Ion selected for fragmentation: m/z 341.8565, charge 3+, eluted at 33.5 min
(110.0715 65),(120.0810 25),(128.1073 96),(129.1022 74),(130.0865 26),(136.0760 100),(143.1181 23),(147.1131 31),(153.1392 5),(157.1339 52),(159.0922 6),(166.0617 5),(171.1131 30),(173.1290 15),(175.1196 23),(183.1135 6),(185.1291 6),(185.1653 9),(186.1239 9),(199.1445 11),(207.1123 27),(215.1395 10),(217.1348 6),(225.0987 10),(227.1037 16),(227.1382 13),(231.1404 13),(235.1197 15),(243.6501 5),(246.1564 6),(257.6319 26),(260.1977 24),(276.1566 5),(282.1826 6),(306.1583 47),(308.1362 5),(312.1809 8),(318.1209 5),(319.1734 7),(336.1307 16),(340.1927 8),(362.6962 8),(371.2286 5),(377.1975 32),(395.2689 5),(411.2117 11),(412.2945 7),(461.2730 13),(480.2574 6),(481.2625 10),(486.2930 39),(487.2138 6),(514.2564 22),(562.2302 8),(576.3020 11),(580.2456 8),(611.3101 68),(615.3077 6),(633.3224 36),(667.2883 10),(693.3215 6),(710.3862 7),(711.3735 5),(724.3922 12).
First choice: ALESHPELK (90%)
Elemental formula: C45H74N12O15; Calculated mass: 1022.5397 Da; Mass error: +7.8 ppm; Backbone bonds with an ion: 6 of 8; Taxon: Bombyx mori; Order not shown by the fragments: A1-L2, P6-E7
Fragment assignments:
y1 +K	147.1131
y2 +L	260.1977
y4 +PE	486.2930
y4++	243.6501
y5++ +H	312.1809
y6 +S	710.3862
b2 +AL	185.1291
y1-H2O	129.1022
y1-NH3	130.0865
y3-H2O	371.2286
y7-H2O++	411.2117
a2	157.1339
imm H	110.0715
Probable co-eluting peptide: KAVLPHMAR/3 at m/z 341.54, with y1 175.1196, y2 246.1564, y3 377.1975, b4 412.2945, y4 514.2564, y5 611.3101, y6 724.3922

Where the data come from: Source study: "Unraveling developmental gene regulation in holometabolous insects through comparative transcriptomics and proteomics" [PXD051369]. The biological source of the sample is Bombyx mori. Peptides were generated by digestion with trypsin. Data were collected with HCD fragmentation on Orbitrap Exploris 480.